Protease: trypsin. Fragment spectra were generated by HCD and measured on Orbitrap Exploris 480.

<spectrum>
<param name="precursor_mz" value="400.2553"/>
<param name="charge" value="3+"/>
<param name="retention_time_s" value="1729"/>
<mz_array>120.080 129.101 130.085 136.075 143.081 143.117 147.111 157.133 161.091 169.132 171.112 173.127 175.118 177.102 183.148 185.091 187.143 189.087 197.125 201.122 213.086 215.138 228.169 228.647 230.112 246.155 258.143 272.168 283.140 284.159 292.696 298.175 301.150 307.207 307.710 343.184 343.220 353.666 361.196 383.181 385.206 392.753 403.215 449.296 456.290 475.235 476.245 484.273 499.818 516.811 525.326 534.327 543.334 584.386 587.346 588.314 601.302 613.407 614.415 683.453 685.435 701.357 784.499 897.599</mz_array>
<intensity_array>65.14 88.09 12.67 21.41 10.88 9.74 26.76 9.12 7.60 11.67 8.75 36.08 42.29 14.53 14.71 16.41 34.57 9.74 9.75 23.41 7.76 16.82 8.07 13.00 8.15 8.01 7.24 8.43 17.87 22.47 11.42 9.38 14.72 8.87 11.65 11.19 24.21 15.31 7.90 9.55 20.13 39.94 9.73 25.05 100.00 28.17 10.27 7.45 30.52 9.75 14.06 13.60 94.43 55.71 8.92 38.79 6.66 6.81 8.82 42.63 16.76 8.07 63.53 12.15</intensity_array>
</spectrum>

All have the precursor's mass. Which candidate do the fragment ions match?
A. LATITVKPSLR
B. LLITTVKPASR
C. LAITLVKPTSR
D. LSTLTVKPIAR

Candidate D. Count the b and y ions that match: 3 for A, 2 for B, 2 for C and 13 for D.

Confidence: 99%
Explained peaks:
- 161.091: internal-ST-28
- 173.127: a2
- 175.118: y1
- 187.143: internal-TL-28
- 189.087: internal-ST
- 201.122: b2
- 215.138: internal-TL
- 228.169: internal-VK
- 228.647: y4^2+
- 246.155: y2
- 284.159: b3-18
- 292.696: y5^2+
- 392.753: y7^2+
- 403.215: internal-STLT
- 449.296: y8^2+
- 456.290: y4
- 499.818: y9^2+
- 534.327: y10-18^2+
- 543.334: y10^2+
- 584.386: y5
- 683.453: y6
- 784.499: y7